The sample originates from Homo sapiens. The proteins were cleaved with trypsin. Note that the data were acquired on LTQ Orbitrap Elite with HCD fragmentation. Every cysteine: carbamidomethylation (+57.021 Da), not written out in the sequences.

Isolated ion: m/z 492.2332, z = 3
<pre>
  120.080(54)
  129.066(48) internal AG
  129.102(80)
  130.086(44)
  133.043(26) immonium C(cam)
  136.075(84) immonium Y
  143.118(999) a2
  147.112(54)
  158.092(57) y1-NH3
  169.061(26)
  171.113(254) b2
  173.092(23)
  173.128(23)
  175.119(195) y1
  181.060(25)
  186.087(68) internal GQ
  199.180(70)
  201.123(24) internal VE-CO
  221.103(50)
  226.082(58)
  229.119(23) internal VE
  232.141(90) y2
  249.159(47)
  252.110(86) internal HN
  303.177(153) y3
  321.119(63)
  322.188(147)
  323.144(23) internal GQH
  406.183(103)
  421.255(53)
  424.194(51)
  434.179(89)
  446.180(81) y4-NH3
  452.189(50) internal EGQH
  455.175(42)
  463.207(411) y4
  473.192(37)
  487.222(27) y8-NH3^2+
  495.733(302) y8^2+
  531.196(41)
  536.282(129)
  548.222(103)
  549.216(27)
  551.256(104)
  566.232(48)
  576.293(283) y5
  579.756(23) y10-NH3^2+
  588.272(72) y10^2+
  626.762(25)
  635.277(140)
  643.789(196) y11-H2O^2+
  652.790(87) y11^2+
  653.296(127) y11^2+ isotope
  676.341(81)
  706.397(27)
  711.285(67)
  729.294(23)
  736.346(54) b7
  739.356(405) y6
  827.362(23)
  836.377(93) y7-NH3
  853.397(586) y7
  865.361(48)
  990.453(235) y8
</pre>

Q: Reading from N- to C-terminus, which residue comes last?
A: That is arginine (R).

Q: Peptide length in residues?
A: 13 amino acid residues.

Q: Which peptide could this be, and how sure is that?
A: AVEGQHNYLCAGR 99%